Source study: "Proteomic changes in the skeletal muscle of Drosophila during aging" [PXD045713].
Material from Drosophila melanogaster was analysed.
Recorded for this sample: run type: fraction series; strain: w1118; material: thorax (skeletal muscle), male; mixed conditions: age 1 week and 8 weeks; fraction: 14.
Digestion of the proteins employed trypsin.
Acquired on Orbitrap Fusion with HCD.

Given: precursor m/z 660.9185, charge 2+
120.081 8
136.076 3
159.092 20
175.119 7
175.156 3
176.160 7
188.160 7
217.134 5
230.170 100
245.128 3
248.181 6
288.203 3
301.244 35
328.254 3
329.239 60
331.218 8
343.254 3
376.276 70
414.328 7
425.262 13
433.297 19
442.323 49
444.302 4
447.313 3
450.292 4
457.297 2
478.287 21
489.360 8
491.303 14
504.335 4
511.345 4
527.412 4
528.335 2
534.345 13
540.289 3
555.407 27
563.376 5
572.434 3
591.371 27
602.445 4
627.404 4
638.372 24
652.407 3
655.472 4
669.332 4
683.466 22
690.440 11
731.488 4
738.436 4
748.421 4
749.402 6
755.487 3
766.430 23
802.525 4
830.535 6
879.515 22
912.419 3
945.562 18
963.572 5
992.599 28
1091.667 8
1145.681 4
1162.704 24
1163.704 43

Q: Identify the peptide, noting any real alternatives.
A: (+229.16)-VLLQFDK(+229.16)
Estimated confidence: almost certain

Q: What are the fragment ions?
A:
- 120.08: imm F
- 230.17: intact tag
- 301.24: a1
- 329.24: b1
- 376.28: y1
- 414.33: a2
- 442.32: b2
- 491.30: y2
- 527.41: a3
- 555.41: b3
- 638.37: y3
- 652.41: precursor-NH3^2
- 655.47: a4
- 683.47: b4
- 748.42: y4-H2O
- 749.40: y4-NH3
- 766.43: y4
- 830.54: b5
- 879.52: y5
- 945.56: b6
- 992.60: y6

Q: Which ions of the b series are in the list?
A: b1, b2, b3, b4, b5 and b6.

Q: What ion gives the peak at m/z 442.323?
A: The peak at m/z 442.323 is b2: the first 2 residues (VL), charge 1+.